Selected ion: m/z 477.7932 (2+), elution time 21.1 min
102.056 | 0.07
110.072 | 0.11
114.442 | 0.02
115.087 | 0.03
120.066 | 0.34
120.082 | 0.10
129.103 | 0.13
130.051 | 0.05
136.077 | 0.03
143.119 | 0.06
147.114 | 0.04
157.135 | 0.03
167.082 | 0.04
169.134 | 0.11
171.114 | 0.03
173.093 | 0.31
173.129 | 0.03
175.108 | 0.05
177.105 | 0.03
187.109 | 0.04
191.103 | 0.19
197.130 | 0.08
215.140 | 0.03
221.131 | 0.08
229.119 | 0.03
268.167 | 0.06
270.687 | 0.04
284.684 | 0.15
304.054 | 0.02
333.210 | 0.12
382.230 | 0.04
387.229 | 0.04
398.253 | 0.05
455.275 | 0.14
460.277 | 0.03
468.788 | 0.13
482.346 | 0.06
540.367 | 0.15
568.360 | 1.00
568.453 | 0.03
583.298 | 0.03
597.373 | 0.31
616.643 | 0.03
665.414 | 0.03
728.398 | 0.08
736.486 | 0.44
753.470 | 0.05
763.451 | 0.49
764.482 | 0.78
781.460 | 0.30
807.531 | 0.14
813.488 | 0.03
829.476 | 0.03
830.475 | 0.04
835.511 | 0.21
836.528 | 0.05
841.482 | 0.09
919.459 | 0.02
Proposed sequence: RLQGLPVAT - 0.99
Mods: none
Mass error: +6.3 ppm
Precursor neutral mass: 953.572 Da
Termini: one end was not made by the enzyme
Stretches of unproven order: R1-Q3
Peak annotations: 568.360 -> b5 | 764.482 -> b7 | 736.486 -> a7 | 120.066 -> y1 | 173.093 -> y2-H2O | 835.511 -> b8 | 191.103 -> y2 | 284.684 -> b5 2+ | 540.367 -> a5 | 455.275 -> b4 | 468.788 -> precursor-H2O 2+ | 333.210 -> b6 2+ | 169.134 -> PV-CO internal | 197.130 -> PV internal | 102.056 -> y1-H2O | 268.167 -> GLP internal | 143.119 -> GL-CO internal | 398.253 -> b3 | 387.229 -> y4 | 171.114 -> GL internal | 665.414 -> b6

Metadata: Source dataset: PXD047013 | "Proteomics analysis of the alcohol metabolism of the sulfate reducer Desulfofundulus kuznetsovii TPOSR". The sample under study is from Desulfofundulus sp. TPOSR. Experimental condition: strain: TPOSR (DSM 110707); genome: GCF_011393055.1; material: cells; time: mid-exponential phase. Peptides were produced with trypsin as the protease. Which instrument and fragmentation? Orbitrap Exploris 480 and HCD.